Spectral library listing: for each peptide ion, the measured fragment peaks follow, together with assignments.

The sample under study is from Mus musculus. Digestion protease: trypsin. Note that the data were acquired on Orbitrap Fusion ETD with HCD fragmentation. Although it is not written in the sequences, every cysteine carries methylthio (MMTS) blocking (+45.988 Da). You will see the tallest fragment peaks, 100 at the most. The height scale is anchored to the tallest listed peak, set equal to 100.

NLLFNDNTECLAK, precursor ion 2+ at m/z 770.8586
120.081=25 <immonium F>
129.102=17 <y1-H2O+>
129.111=3
130.086=12 <y1-NH3+>
136.076=20
138.092=4
141.101=3
147.113=14 <y1+>
155.118=8
157.133=3
159.092=13
173.128=14
173.566=7
173.584=27
175.119=14
183.113=18
183.149=4
185.165=6
199.181=8 <internal LL-CO>
200.139=100 <a2+>
201.124=16 <y2-NH3+>
203.119=11
209.141=3
211.144=6
212.105=4
213.085=4
214.118=4
215.140=6
216.098=3 <internal NT>
218.150=14 <y2+>
226.120=4
227.175=6 <internal LL>
228.135=60 <b2+>
230.078=5 <internal ND>
233.165=15 <internal LF-CO>
237.134=7
240.135=4
242.151=6
251.121=12
258.144=6
261.162=4 <internal LF>
262.118=4
268.167=4
272.172=6
282.182=10
284.130=4
286.141=4
296.197=5
319.112=4
323.209=9 <b3-H2O+>
324.193=8 <b3-NH3+>
331.235=7 <y3+>
339.206=5
340.187=6
341.220=55 <b3+>
470.228=4
470.755=5
480.235=19 <y4+>
484.250=4
486.296=26
487.802=4
516.292=5
517.302=5
536.331=5
609.278=11 <y5+>
618.357=4
657.546=4
671.337=5
688.380=5
706.362=4
710.330=9 <y6+>
725.868=4
747.417=5
749.382=6
753.448=9
754.425=5
824.371=14 <y7+>
826.372=4
850.450=4
907.504=5
918.449=4
939.398=20 <y8+>
964.473=7
966.343=7
977.508=4
1014.552=5
1027.501=4
1036.409=10 <y9-NH3+>
1038.629=7
1039.622=15
1040.603=6
1053.448=55 <y9+>
1055.436=7
1075.520=5
1086.556=5
1092.536=7
1183.479=6 <y10-NH3+>
1200.519=75 <y10+>
1270.723=5
1313.604=34 <y11+>
Assignment confidence: confident